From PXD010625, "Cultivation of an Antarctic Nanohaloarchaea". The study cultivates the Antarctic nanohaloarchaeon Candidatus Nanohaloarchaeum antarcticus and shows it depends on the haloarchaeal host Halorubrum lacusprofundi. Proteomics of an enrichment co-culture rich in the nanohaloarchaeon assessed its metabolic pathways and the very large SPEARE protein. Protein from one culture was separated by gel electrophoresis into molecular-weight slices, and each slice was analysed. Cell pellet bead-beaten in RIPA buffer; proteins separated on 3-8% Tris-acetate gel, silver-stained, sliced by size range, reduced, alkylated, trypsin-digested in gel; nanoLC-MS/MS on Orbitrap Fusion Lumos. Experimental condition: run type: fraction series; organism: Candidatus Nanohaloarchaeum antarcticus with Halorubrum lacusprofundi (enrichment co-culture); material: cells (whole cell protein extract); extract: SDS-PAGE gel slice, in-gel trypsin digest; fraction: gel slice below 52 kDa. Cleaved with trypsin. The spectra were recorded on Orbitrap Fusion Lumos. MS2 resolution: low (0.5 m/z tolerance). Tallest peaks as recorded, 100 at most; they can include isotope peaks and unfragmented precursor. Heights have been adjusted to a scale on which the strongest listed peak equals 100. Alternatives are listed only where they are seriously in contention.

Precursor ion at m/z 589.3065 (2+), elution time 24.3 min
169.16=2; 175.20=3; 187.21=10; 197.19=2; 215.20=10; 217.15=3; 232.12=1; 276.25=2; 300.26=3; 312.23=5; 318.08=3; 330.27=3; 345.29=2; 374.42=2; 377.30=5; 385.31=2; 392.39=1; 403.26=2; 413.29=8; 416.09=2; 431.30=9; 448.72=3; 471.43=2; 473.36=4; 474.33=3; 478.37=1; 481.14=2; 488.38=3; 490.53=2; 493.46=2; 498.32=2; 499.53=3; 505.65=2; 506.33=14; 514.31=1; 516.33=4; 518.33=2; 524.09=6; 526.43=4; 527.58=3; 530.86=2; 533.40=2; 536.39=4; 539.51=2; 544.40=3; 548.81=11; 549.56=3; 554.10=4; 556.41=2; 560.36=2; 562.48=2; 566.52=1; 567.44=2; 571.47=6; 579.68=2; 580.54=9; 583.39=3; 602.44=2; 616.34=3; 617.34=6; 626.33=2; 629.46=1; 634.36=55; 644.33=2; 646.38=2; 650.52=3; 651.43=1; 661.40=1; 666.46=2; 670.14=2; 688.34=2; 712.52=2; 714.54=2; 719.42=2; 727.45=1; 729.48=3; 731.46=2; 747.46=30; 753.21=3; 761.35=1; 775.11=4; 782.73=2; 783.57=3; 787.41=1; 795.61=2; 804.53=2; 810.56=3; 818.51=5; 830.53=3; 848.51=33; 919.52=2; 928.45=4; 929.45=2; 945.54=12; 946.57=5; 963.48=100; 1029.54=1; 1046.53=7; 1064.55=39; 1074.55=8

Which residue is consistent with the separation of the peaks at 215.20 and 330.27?
The two peaks differ by 115.07; this matches aspartate (D), residue mass 115.03.

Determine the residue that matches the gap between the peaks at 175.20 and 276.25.
A difference of 101.05 is observed; it matches threonine (T), residue mass 101.05.

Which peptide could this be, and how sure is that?
LTDTIQETTR (0.99)

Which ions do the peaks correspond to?
y1 = 175.20 | y2 = 276.25 | y3 = 377.30 | y4 = 506.33 | y5 = 634.36 | y6 = 747.46 | y7 = 848.51 | y8 = 963.48 | y9 = 1064.55 | b2 = 215.20 | b3 = 330.27 | b4 = 431.30 | b5 = 544.40 | y4-H2O = 488.38 | y5-H2O = 616.34 | y5-NH3 = 617.34 | y6-H2O = 729.48 | y7-H2O = 830.53 | y8-H2O = 945.54 | y9-H2O = 1046.53 | b2-H2O = 197.19 | b3-H2O = 312.23 | b4-H2O = 413.29 | b5-H2O = 526.43 | a2 = 187.21 | a5 = 516.33 | precursor-H2O²⁺ = 580.54

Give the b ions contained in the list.
b2, b3, b4 and b5.

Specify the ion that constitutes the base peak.
Ion: y8. m/z: 963.48. Corresponds to the last 8 residues (DTIQETTR), charge 1+.

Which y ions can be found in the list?
y1, y2, y3, y4, y5, y6, y7, y8 and y9.

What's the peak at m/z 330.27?
The peak at m/z 330.27 is the ion b3, which here means the first 3 residues (LTD), charge 1+.